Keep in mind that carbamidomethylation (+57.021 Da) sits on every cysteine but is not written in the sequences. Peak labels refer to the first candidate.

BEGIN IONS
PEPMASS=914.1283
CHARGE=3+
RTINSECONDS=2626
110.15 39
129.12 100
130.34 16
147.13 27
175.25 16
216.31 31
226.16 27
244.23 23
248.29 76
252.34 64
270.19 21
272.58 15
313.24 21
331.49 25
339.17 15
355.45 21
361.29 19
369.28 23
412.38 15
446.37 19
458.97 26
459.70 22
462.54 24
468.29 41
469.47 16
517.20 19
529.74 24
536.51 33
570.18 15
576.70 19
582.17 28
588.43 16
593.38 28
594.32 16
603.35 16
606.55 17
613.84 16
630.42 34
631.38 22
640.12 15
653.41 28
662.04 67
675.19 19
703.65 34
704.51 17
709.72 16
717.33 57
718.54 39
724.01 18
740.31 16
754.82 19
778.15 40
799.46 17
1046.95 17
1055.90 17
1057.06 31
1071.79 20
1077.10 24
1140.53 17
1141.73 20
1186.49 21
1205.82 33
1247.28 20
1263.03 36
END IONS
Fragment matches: 147.13: y1 +K, 248.29: y2 +T, 361.29: y3 +L, 462.54: y4 +T, 630.42: y6 +PA, 717.33: y7 +S, 1071.79: y10 +PQE, 536.51: y10 2+, 1186.49: y11 +N(deam), 1077.10: y20 2+, 1141.73: y21 2+ +E, 1205.82: y22 2+ +K, 1263.03: y23 2+ +D, 216.31: b2 +SK, 588.43: b5 +DKE, 703.65: b6 +D, 582.17: b10 2+, 709.72: b13 2+ +AAL, 778.15: b14 2+ +H, 1140.53: b21 2+, 1247.28: b23 2+ +TL, 129.12: y1-H2O, 313.24: b3-H2O, 799.46: b7-NH3, 110.15: imm H, 704.51: b6 isotope
Ranked matches:
  SKDKEDLVCSAALHN(deam)PQESPATLTK: 0.40
  SKDKEDLVCSAALHNPQESPATLTK picked at isotope +1: 0.10
  anything else: 0.50
The extra dalton could be deamidation or an isotope peak.

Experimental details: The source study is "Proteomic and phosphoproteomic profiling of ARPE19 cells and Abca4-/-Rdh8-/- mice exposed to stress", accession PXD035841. The study covers Homo sapiens and Mus musculus. The sample: genotype: Abca4-/-Rdh8-/- double knockout; material: retina. Proteins were subjected to digestion with trypsin. Tandem mass spectra were obtained on Orbitrap Fusion Lumos by means of HCD fragmentation. Fragment masses are of low resolution, good to about 0.5 m/z.